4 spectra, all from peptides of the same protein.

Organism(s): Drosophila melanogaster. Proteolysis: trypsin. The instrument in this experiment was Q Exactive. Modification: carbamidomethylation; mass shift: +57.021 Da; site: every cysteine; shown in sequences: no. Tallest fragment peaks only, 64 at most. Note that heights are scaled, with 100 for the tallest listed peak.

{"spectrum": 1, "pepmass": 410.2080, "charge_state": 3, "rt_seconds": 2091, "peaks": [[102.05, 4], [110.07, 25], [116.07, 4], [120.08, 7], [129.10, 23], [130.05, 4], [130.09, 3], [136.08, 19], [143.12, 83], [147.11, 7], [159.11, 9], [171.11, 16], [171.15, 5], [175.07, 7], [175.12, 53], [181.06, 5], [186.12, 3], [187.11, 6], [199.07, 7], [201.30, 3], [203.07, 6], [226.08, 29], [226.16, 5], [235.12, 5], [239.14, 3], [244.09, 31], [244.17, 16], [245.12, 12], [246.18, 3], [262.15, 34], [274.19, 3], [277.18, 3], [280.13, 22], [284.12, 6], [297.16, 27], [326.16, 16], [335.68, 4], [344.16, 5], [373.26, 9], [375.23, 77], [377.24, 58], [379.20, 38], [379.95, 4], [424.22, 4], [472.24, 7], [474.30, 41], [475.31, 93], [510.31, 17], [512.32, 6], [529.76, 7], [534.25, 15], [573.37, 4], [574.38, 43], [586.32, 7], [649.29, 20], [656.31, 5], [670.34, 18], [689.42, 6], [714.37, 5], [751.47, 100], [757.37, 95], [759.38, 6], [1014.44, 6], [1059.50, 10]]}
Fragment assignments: y1+ +R (175.12), y2+ +V (274.19), y3+ +V (373.26), y4+ +H (510.31), y5+ +C (670.34), y5++ (335.68), y6+ +S (757.37), y6++ (379.20), y9++ +DSV (529.76), b2+ +AV (171.11), b5+ +DSV (472.24), a2+ (143.12), imm. H (110.07)
Proposed peptide: AVDSVSCHVVR
Estimated probability: 0.99

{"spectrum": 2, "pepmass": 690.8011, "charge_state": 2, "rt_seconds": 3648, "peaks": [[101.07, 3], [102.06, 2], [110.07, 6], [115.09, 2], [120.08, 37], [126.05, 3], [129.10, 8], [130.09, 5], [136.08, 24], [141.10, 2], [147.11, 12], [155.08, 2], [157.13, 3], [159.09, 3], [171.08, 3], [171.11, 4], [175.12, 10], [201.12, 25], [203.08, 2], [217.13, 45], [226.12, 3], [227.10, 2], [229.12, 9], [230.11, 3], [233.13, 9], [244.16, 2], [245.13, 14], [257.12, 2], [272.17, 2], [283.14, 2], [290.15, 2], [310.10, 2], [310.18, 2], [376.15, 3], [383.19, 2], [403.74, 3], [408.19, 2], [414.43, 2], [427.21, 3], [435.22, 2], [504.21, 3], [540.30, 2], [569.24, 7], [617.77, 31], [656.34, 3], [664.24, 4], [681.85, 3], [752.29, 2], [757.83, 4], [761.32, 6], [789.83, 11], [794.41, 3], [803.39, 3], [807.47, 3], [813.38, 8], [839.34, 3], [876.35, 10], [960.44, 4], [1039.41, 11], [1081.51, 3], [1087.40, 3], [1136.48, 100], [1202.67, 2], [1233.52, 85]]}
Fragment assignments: y1+ +K (147.11), y2+ +Y (310.18), y5+ +QCY (761.32), y6+ +D (876.35), y7+ +Y (1039.41), y8+ +P (1136.48), y9+ +P (1233.52), b2+ +FP (245.13), y1-H2O+ (129.10), y1-NH3+ (130.09), a2+ (217.13), int. PYD (376.15), int. PYDQ (504.21), int. PYDQC (664.24), imm. Q (101.07), imm. F (120.08), imm. Y (136.08)
Proposed peptide: FPPYDQCYYK
Estimated probability: 0.99

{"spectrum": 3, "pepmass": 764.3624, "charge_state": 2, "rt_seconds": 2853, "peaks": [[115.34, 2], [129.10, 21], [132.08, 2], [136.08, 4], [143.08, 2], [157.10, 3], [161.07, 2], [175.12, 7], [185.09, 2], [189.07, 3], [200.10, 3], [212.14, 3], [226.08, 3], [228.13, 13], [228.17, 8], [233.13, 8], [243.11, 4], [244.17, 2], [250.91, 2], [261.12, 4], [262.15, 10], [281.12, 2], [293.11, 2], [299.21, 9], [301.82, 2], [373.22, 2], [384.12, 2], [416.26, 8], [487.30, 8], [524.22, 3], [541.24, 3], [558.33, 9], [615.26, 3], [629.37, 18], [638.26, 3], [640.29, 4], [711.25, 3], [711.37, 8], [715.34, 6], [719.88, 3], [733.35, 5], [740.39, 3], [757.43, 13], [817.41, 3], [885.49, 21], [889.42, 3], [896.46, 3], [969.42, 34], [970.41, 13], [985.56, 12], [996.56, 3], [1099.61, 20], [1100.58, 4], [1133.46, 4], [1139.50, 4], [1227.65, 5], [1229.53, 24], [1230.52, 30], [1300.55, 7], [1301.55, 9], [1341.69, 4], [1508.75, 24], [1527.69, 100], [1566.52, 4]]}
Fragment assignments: y1+ +R (175.12), y2+ +S (262.15), y5+ +SEC (638.26), y8+ +PSF (969.42), y10+ +PY (1229.53), y10++ (615.26), y11+ +A (1300.55), b2+ +VK (228.17), b3+ +A (299.21), imm. Y (136.08), y11+ iso1 (1301.55)
Proposed peptide: VKAPYPSFSECSR
Estimated probability: 0.90

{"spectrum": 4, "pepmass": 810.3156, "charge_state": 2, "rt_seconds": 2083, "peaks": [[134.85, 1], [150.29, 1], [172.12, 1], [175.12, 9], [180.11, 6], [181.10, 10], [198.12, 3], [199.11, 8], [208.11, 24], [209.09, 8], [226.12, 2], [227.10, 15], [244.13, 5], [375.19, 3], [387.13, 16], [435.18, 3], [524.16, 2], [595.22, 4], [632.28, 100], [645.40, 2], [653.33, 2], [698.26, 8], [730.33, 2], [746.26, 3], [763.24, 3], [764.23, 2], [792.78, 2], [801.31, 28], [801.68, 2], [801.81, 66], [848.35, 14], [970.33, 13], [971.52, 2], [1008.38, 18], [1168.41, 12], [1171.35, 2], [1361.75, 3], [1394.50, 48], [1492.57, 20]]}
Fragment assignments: y1+ +R (175.12), y3+ +AE (375.19), y5+ +PC (632.28), y7+ +TD (848.35), y8+ +C (1008.38), y9+ +C (1168.41), y11+ +PE (1394.50), b2+ +QP (226.12), b2-H2O+ (208.11), b2-NH3+ (209.09), b4-NH3+ (435.18), b5-NH3+ (595.22), b8-H2O+ (970.33), a2+ (198.12), prec-H2O++ (801.31), prec-NH3++ (801.81), int. PE-CO (199.11), int. PE (227.10), int. PEC (387.13), int. PECCTD (763.24)
Proposed peptide: QPPECCTDPCAER
Estimated probability: 0.99

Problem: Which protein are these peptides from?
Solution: GH07855p (anon-WO0140519.78, Q7K2U6).

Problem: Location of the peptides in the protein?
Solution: QPPECCTDPCAER (77-89), FPPYDQCYYK (90-99), AVDSVSCHVVR (173-183), VKAPYPSFSECSR (191-203).

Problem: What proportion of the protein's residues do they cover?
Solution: 47/246 residues (19%).